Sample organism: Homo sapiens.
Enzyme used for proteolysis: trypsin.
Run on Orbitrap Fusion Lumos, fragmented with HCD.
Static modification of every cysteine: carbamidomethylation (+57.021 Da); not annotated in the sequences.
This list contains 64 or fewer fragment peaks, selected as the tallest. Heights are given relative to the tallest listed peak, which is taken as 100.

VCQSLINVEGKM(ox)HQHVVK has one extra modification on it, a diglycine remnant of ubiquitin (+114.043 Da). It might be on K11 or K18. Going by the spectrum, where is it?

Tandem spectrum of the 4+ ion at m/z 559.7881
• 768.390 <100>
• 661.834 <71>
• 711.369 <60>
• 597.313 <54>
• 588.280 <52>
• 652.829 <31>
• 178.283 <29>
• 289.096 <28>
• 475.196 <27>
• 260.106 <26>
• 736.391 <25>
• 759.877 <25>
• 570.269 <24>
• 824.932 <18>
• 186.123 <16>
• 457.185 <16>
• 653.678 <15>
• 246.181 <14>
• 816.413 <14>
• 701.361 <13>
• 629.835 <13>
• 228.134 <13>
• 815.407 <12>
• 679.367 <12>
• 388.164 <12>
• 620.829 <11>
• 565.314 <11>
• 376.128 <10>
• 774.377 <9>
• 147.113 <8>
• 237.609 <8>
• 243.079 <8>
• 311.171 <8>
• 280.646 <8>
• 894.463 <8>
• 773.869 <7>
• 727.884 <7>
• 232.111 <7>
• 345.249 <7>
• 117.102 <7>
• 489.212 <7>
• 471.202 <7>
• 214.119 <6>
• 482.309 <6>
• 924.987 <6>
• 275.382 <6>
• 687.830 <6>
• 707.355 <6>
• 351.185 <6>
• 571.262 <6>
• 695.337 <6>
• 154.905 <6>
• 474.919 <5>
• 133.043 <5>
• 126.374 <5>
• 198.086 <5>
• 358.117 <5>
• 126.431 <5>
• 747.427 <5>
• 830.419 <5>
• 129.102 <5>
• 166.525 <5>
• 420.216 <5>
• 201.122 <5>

K11, not K18, is consistent with y(1) at 147.113, y(2) at 246.181 and y(7) at 894.463. Result: site K11, VCQSLINVEGK(gg)M(ox)HQHVVK.

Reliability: 0.99
Interpreted peaks:
y(1)-H2O	129.102
immonium C(cam)	133.043
y(1)	147.113
int(NV-CO)	186.123
int(SL)	201.122
int(NV)	214.119
int(IN)	228.134
a(2)	232.111
y(2)	246.181
b(2)	260.106
int(CQ)	289.096
y(3)	345.249
int(CQS-H2O)	358.117
int(CQS)	376.128
b(3)	388.164
b(4)-H2O	457.185
b(4)	475.196
y(4)	482.309
int(CQSL)	489.212
y(9)-CH4SO++	565.314
b(5)-H2O	570.269
b(5)	588.280
y(9)++	597.313
y(10)-CH4SO++	629.835
y(10)-H2O++	652.829
y(10)++	661.834
y(11)-CH4SO++	679.367
b(6)	701.361
y(11)++	711.369
y(12)-CH4SO++	736.391
y(6)	747.427
y(12)-NH3++	759.877
y(12)++	768.390
b(7)	815.407
y(13)-NH3++	816.413
y(13)++	824.932
y(7)	894.463
y(15)++	924.987